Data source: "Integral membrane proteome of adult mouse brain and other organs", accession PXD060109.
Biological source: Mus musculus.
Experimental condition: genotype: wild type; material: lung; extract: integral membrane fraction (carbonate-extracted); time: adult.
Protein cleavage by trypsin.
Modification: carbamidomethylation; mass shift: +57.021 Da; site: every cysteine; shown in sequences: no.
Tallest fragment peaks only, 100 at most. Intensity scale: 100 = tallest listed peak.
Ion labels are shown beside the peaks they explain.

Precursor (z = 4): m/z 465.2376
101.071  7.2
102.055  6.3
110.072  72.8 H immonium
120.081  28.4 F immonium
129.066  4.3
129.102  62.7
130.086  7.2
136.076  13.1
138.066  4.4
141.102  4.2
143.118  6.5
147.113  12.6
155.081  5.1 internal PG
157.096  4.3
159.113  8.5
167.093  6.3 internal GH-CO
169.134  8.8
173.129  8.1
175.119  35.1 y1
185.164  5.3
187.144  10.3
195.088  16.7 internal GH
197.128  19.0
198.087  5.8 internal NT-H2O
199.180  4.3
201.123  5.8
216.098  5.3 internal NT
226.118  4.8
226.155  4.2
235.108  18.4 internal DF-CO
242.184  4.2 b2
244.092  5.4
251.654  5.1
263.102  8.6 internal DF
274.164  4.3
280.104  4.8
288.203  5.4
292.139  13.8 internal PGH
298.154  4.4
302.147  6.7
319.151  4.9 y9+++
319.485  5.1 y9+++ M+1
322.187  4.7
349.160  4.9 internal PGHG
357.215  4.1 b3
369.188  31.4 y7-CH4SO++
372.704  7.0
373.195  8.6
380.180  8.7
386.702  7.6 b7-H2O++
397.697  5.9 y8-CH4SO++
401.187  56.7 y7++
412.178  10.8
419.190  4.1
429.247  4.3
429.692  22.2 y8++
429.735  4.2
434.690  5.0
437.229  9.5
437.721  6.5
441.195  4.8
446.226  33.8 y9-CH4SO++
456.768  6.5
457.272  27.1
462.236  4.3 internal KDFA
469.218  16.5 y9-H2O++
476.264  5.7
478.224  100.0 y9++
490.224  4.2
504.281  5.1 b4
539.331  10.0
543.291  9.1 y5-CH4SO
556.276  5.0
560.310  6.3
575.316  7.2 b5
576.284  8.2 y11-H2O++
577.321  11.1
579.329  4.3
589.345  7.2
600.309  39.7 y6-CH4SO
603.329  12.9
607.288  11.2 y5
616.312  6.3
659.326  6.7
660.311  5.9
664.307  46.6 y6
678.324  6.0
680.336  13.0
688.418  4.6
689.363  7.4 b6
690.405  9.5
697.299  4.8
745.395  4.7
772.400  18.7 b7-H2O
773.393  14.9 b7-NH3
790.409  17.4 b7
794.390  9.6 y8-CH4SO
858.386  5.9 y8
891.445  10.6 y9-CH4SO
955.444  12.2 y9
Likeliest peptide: IKDFANTIPGHGGIM[Oxidation]DR (confidence 0.99)
Formula: C80H128N24O25S
Calculated mass: 1856.9203 Da
Precursor mass error: +0.5 ppm
Cleavages seen: 12 of 16
Precursor neutral mass: 1856.921 Da
Order not fixed by the main ion series: I1-K2, G13-D16